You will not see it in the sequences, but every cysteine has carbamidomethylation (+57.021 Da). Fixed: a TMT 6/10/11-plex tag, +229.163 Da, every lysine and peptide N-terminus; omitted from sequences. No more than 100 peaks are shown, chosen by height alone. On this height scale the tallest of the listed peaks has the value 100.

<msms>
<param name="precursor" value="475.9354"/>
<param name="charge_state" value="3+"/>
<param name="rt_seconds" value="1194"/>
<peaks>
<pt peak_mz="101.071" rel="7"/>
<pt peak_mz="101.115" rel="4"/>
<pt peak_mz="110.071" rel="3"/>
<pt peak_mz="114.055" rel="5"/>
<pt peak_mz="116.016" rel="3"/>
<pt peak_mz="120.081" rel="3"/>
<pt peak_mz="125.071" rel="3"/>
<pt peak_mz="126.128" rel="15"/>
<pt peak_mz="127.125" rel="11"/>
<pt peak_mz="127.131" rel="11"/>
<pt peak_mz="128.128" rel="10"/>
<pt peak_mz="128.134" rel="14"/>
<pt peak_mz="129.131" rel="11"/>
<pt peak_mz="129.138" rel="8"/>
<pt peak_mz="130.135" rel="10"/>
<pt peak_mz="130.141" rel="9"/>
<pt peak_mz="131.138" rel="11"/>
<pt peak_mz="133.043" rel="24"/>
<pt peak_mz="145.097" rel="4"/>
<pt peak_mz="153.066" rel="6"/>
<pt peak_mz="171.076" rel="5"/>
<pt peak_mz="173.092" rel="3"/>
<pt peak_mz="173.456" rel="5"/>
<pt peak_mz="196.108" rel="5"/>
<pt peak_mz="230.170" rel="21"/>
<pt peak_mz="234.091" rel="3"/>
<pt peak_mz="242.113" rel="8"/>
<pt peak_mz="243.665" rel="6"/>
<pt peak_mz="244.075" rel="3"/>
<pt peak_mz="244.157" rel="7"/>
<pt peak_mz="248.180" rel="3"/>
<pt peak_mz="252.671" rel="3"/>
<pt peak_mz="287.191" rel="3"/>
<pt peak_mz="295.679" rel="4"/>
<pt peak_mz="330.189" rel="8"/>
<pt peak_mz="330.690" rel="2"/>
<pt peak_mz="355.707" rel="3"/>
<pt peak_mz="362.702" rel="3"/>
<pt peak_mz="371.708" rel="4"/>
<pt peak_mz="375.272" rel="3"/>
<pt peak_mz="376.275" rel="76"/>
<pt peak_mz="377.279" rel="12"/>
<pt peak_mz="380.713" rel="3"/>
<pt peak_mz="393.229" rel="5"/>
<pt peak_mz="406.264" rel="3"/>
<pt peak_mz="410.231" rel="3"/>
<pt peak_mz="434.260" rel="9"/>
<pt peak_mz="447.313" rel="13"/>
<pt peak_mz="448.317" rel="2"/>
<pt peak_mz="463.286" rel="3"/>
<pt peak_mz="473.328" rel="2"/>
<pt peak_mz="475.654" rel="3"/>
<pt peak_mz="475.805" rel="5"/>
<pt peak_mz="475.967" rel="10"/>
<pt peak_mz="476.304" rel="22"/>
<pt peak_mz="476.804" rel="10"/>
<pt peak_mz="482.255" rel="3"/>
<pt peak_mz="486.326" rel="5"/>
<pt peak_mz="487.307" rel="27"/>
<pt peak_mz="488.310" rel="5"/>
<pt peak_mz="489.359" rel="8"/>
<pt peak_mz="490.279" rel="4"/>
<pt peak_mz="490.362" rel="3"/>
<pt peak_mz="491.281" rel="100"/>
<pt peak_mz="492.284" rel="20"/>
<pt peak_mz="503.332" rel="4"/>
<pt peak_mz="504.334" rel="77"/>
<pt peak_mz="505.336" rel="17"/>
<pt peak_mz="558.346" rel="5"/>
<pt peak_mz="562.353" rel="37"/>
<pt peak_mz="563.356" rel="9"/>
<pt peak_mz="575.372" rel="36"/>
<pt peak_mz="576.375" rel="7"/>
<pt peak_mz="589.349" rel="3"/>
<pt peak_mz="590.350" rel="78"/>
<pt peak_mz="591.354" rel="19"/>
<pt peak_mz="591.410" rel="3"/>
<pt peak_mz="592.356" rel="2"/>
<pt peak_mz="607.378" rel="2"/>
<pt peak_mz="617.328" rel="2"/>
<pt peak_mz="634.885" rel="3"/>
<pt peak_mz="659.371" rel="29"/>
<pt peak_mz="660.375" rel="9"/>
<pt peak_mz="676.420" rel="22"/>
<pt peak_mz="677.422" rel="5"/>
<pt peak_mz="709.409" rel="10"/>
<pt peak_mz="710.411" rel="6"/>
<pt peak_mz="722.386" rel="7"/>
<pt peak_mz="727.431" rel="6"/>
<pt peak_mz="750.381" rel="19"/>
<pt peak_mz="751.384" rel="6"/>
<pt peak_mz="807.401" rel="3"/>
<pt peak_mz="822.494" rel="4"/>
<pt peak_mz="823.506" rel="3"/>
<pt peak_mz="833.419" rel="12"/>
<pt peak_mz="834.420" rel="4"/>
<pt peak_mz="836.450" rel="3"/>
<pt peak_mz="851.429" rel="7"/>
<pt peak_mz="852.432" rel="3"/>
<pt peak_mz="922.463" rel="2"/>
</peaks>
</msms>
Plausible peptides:
1. GFGVCTAQK (confidence 99%)
Modifications: only the fixed ones
Molecular formula: C57[13C]8H106N14[15N]2O17S
Calculated mass: 1424.7852 Da
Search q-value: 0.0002
Organism: Homo sapiens
Measured neutral mass: 1424.784 Da
Residues whose order the peaks leave open: none
Labelled peaks: 101.071 is Imm-Q | 120.081 is Imm-F | 126.128 is tag reporter | 127.125 is tag reporter | 127.131 is tag reporter | 128.128 is tag reporter | 128.134 is tag reporter | 129.131 is tag reporter | 129.138 is tag reporter | 130.135 is tag reporter | 130.141 is tag reporter | 131.138 is tag reporter | 133.043 is Imm-C(cam) | 145.097 is int TA-CO | 173.092 is int TA | 230.170 is whole tag | 244.157 is y2-NH3++ | 252.671 is y2++ | 287.191 is b1 | 376.275 is y1 | 377.279 is y1 isotope | 406.264 is a2 | 434.260 is b2 | 463.286 is a3 | 486.326 is y2-H2O | 487.307 is y2-NH3 | 488.310 is y2-NH3 isotope | 491.281 is b3 | 492.284 is b3 isotope | 504.334 is y2 | 505.336 is y2 isotope | 558.346 is y3-NH3 | 562.353 is a4 | 563.356 is a4 isotope | 575.372 is y3 | 576.375 is y3 isotope | 590.350 is b4 | 591.354 is b4 isotope | 592.356 is b4 2nd isotope | 676.420 is y4 | 677.422 is y4 isotope | 722.386 is a5 | 750.381 is b5 | 751.384 is b5 isotope | 833.419 is b6-H2O | 834.420 is b6-H2O isotope | 836.450 is y5 | 851.429 is b6 | 852.432 is b6 isotope | 922.463 is b7

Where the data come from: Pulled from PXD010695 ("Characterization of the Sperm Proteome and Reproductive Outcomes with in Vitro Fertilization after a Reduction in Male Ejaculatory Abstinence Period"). Organism(s): Homo sapiens. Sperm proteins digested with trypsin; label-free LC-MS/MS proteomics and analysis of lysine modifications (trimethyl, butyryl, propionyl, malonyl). The sample: material: sperm from semen; clinical group: normal. Digested with trypsin. Peptides were fragmented with HCD and the spectra were recorded on Orbitrap Fusion.